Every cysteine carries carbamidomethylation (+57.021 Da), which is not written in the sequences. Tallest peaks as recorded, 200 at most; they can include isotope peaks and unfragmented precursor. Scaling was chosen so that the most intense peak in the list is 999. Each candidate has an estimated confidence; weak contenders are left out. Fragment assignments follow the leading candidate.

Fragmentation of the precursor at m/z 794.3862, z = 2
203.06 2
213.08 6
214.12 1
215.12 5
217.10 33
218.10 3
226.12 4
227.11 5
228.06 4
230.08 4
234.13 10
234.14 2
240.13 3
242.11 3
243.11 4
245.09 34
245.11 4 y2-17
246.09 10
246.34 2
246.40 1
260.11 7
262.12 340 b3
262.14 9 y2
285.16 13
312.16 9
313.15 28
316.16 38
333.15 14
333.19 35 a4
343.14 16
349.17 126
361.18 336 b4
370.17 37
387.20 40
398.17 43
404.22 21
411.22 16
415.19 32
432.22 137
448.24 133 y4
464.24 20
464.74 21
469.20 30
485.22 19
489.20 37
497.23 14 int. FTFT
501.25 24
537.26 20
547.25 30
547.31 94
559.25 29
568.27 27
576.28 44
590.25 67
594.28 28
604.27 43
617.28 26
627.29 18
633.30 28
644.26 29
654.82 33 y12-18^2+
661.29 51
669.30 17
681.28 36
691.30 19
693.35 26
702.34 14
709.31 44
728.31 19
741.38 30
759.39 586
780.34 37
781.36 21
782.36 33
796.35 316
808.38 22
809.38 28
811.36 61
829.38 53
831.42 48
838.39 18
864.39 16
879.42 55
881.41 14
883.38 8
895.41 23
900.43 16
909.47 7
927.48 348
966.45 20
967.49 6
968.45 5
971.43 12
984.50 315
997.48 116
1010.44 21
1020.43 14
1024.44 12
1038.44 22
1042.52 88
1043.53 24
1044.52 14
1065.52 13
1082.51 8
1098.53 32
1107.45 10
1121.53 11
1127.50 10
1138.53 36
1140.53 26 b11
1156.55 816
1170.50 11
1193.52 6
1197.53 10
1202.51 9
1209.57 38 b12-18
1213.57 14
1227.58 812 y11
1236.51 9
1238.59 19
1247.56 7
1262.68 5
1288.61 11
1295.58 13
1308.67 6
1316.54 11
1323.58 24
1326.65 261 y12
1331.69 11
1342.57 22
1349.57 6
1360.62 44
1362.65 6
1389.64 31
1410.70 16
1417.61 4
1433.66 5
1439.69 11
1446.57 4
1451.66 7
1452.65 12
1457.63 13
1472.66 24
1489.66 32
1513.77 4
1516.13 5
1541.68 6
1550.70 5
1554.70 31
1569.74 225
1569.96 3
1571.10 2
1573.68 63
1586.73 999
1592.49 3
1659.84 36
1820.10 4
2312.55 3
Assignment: GFGVFTFTDPASVDK
Confidence: 30%
Measured neutral mass: 1586.758 Da

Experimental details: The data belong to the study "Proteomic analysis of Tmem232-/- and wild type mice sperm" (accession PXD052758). In terms of species, the sample is from Mus musculus. Recorded for this sample: material: sperm from caudal epididymis; time: 8 weeks old; multiplexed genotypes: Tmem232 knockout and wild type. The enzyme used for digestion was trypsin. The instrument used was timsTOF Pro. Peaks come from MaxQuant's processed lists, in which most multiply charged fragments are given as 1+.